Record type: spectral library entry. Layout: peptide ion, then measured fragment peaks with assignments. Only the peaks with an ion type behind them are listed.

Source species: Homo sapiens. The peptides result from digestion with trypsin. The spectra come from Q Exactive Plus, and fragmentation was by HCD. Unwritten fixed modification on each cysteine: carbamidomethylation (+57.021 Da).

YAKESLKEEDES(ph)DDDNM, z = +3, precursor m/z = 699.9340
[102.055, 32] [imm E],
[104.053, 100] [imm M],
[136.076, 87] [imm Y],
[150.058, 84] [y1],
[207.113, 54] [a2],
[235.108, 29] [b2],
[247.075, 14] [y2-NH3],
[264.101, 8] [y2],
[363.203, 7] [b3],
[458.260, 14] [internal-KESL],
[474.236, 7] [b4-H2O],
[492.248, 37] [b4],
[579.280, 6] [b5],
[597.283, 27] [b10²⁺],
[674.352, 7] [b6-H2O],
[692.361, 20] [b6],
[753.830, 22] [b13-H3PO4²⁺],
[811.343, 22] [b14-H3PO4²⁺],
[868.859, 17] [b15-H3PO4²⁺],
[1078.540, 7] [b9],
[1193.563, 8] [b10]
Probability: 99%

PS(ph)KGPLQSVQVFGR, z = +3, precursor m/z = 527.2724
[101.071, 28] [imm Q],
[120.081, 62] [imm F],
[155.081, 9] [internal-GP],
[158.092, 9] [y1-NH3],
[175.119, 60] [y1],
[205.095, 7] [internal-FG],
[215.115, 8] [y2-NH3],
[228.135, 10] [internal-VQ],
[232.140, 11] [y2],
[295.173, 8] [b3-H3PO4],
[315.165, 11] [internal-QSV],
[330.661, 8] [b6²⁺],
[362.181, 14] [y3-NH3],
[379.209, 52] [y3],
[478.278, 76] [y4],
[589.313, 29] [y5-NH3],
[606.335, 100] [y5],
[705.404, 15] [y6],
[792.440, 61] [y7]
Probability: 99%